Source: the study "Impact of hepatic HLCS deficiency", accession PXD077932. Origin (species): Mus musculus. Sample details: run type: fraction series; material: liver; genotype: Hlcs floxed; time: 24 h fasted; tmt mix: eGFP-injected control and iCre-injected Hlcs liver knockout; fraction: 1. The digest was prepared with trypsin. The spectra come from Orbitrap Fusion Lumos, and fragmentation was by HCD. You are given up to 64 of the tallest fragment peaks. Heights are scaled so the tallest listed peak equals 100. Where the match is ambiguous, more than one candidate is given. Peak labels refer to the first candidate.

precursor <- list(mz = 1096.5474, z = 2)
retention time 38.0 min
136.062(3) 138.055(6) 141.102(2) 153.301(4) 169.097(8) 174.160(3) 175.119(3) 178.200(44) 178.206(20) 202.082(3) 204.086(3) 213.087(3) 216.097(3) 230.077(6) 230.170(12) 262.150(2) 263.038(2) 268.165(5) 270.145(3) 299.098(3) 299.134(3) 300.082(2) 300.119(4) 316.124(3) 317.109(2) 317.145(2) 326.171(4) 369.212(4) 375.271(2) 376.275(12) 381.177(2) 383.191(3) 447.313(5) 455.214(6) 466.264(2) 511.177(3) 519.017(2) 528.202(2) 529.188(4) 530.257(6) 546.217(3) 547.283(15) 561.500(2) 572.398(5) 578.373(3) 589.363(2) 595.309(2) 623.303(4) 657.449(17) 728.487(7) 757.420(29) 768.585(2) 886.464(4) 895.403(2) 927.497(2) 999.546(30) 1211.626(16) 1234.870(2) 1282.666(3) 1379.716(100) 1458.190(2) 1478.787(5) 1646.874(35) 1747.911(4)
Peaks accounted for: 175.119 = y1 +R; 262.150 = y2 +S; 547.283 = y5 +PST; 757.420 = y7 +PI; 886.464 = y8 +E; 999.546 = y9 +L; 1211.626 = y11 +PD; 1282.666 = y12 +A; 1379.716 = y13 +P; 1478.787 = y14 +V; 1646.874 = y16 +PA; 1747.911 = y17 +T; 230.077 = b2 +DN; 317.109 = b3 +S; 546.217 = b5 +QT; 530.257 = y5-NH3; 299.098 = b3-H2O; 300.082 = b3-NH3; 528.202 = b5-H2O; 529.188 = b5-NH3; 202.082 = a2; 141.102 = internal PA-CO; 169.097 = internal PA; 213.087 = internal PD; 216.097 = internal SQ; 268.165 = internal PAV; 270.145 = internal TPA; 299.134 = internal SQT-H2O; 317.145 = internal SQT; 326.171 = internal PDL; 369.212 = internal TPAV; 381.177 = internal PAPD; 455.214 = internal PDLE; 623.303 = internal PAPDLE
Leading candidate: DNSQTPAVPAPDLEPIPSTSR
Certainty: 99%
Next best: none
Mods: none; Chemical formula: C93H150N26O35; Calculated monoisotopic mass: 2191.0757 Da; Precursor error: +2.1 ppm; Explained intensity: 64%; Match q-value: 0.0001; Protein match: Multiple PDZ domain protein (Mpdz, Q8VBX6); Protein positions: 1571-1591; Taxon: Mus musculus; Precursor neutral mass: 2191.080 Da